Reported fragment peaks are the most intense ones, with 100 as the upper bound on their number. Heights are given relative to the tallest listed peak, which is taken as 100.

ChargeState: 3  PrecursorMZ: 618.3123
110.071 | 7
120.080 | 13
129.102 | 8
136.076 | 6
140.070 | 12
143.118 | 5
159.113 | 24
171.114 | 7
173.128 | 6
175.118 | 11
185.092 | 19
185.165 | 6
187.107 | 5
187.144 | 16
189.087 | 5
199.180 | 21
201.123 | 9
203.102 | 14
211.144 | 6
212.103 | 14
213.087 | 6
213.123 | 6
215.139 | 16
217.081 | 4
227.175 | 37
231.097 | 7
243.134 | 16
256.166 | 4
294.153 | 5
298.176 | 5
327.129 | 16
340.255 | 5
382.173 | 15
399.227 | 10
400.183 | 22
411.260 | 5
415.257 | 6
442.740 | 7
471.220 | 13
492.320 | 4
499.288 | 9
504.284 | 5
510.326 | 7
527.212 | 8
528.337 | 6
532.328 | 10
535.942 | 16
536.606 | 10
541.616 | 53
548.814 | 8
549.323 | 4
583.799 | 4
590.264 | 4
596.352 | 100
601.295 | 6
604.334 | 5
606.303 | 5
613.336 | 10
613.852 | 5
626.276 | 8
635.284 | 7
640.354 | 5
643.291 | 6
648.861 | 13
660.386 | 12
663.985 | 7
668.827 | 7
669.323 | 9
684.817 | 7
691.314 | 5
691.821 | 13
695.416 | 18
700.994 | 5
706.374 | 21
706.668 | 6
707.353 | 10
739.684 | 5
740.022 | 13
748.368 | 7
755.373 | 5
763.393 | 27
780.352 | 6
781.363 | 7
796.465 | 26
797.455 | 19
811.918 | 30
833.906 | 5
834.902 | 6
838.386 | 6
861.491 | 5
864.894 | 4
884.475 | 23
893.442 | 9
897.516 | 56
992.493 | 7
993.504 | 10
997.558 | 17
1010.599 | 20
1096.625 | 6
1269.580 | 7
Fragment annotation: {"110.071": "imm(H)", "175.118": "y1", "203.102": "a2", "213.087": "b2-H2O", "231.097": "b2", "327.129": "int PND", "399.227": "y6++", "442.740": "y7++", "499.288": "y8++", "527.212": "int PNDAE", "532.328": "y4", "541.616": "y14+++", "548.814": "y9++", "604.334": "y10-H2O++", "613.336": "y10++", "626.276": "int PNDAEV", "640.354": "y11-NH3++", "648.861": "y11++", "660.386": "y5", "706.374": "y12++", "763.393": "y13++", "797.455": "y6", "811.918": "y14++", "884.475": "y7", "997.558": "y8", "1096.625": "y9"}
Plausible peptides:
#1 ETPNDAEVISHQLMLR (firm)
PTMs: none | Formula: C78H129N23O27S | Monoisotopic mass: 1851.9149 Da | Error: +0.1 ppm | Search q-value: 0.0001 | Order not shown by the fragments: E1-T2, L13-L15

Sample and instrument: The digesting enzyme was trypsin. Mass spectrometer LTQ Orbitrap, fragmentation HCD.